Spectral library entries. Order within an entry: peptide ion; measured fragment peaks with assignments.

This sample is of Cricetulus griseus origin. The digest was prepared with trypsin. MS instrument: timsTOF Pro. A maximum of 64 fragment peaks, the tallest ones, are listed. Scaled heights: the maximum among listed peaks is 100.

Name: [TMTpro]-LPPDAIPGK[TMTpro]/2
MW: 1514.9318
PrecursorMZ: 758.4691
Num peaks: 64
110.07 2
120.08 4
136.08 4
155.09 4
171.11 2
185.09 4
213.09 7
227.10 1
230.17 4
248.19 1
253.24 78
255.25 96
259.26 88
261.27 100
265.28 100
293.19 2
299.18 2
313.18 2
317.17 2
333.20 2
337.21 2
345.29 2
347.20 2
357.33 2
381.17 3
390.30 11 a1
418.30 27 b1
451.32 3 y1
466.26 6
494.26 11
508.34 1 y2
515.35 4 b2
530.32 2
549.33 1
601.32 2
605.39 49 y3
609.43 3
637.37 2
705.38 1
718.47 5 y4
725.41 2
727.43 6 b4
789.52 3 y5
790.41 2
798.49 6
861.45 2
887.48 2
911.55 7 b6
938.52 4
941.53 1
943.53 3
1001.59 3 y7
1050.58 2
1055.61 2
1098.65 49 y8
1100.65 5
1270.75 1
1357.79 3
1359.75 2
1450.82 2
1474.22 2
1497.93 3
1515.93 88 p
1517.91 5
Match probability: 99%

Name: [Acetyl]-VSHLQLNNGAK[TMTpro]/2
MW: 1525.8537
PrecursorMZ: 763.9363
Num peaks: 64
110.07 100 imm H
163.10 3
166.06 3
179.09 11
197.10 19
211.11 3 b2-H2O
223.15 3
225.10 10
227.18 4
253.24 45
255.25 52
257.26 59
259.26 55
263.28 54
265.28 57
267.29 62
281.19 3
283.16 3
285.19 2
301.19 2
303.16 4
333.17 5
338.18 7 a3
348.16 4 b3-H2O
355.23 3 int. LQL
366.18 17 b3
415.14 3
451.30 11
466.24 3 b8-NH3²⁺
479.26 17 b4
491.31 2
496.29 2
522.36 5 y2
548.37 5
579.37 12
590.38 4
607.32 19 b5
659.36 2
661.42 9
692.41 3
693.42 17 y4
720.40 8 b6
765.98 9
773.47 5
790.44 4 y5-NH3
806.46 2
807.46 26 y5
818.43 4
835.46 2
870.53 10
920.55 22 y6
931.50 3
948.49 3 b8
1031.58 6 y7-NH3
1048.60 13 y7
1161.69 4 y8
1280.65 8
1298.73 13 y9
1349.73 3
1351.70 5
1368.76 7 y10-NH3
1492.80 4
1509.83 24
1526.86 52 p
Match probability: 99%